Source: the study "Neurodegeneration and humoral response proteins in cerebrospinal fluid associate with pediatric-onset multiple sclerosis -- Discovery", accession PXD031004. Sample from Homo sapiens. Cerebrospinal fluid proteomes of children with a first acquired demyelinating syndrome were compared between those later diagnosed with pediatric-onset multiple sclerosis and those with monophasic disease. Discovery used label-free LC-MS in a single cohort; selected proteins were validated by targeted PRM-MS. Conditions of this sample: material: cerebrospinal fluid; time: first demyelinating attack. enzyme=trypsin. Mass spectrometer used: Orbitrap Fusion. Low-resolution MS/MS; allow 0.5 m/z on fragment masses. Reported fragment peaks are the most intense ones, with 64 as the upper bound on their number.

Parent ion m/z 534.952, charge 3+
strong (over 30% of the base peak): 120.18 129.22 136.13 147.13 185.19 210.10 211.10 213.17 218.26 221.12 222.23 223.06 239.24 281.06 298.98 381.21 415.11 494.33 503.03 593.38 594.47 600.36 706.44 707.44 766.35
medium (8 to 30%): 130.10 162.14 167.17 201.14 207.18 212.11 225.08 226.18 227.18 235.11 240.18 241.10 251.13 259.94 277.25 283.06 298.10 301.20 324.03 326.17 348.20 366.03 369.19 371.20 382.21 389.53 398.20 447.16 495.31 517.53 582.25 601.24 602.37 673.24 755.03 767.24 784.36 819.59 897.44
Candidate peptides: {"FSYSDPSIIVLYAK": 0.99}
Modifications: none | Chemical formula: C77H115N15O22 | Monoisotopic mass: 1601.8341 Da | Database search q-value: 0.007 | From protein: Reelin (RELN, P78509) | Protein positions: 275-288 | Taxon: Homo sapiens | Precursor neutral mass: 1601.834 Da
Fragment assignments: 706.44: y6, 593.38: y5, 136.13: imm. Y, 147.13: y1, 494.33: y4, 381.21: y3, 120.18: imm. F, 218.26: y2, 707.44: y6+i, 594.47: y5+i, 600.36: b5, 235.11: b2, 897.44: b8, 582.25: b5-H2O, 784.36: b7, 207.18: a2, 201.14: y2-NH3, 398.20: b3, 495.31: y4+i, 819.59: y7